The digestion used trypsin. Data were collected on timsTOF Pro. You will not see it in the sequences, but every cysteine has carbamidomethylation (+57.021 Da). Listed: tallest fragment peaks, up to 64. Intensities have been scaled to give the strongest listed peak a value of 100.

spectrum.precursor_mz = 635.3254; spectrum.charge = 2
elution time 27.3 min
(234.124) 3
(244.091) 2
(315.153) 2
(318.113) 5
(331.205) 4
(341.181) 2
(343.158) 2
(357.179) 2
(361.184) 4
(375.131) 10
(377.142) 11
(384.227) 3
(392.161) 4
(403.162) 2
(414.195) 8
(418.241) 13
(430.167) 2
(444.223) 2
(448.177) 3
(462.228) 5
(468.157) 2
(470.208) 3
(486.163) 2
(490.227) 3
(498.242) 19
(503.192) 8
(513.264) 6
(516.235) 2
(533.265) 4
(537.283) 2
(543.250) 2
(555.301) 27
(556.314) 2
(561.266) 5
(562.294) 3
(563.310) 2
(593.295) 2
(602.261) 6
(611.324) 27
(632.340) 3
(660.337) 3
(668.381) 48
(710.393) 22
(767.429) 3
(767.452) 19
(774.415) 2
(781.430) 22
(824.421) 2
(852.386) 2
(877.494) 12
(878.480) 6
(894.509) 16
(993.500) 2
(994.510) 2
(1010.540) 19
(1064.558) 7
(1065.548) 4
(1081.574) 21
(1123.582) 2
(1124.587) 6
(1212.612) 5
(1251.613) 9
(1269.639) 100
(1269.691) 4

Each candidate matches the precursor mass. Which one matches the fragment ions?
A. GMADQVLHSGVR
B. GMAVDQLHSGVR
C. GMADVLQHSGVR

Result: A, GMADQVLHSGVR. Matched b and y ions: 13 for A, 9 for B and 8 for C.

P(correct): 90%
Identified fragments: int(MAD) = 318.113, y3 = 331.205, b4 = 375.131, y7^2 = 384.227, int(ADQV) = 414.195, y4 = 418.241, b5-NH3 = 486.163, b10-NH3^2 = 490.227, b5 = 503.192, y5-H2O = 537.283, y5 = 555.301, b6 = 602.261, y6 = 668.381, y7 = 767.452, b8 = 852.386, y8-H2O = 877.494, y8-NH3 = 878.480, y9-NH3 = 993.500, y9-NH3 iso1 = 994.510, y9 = 1010.540, y10-NH3 = 1064.558, y10 = 1081.574, y11 = 1212.612, precursor = 1269.639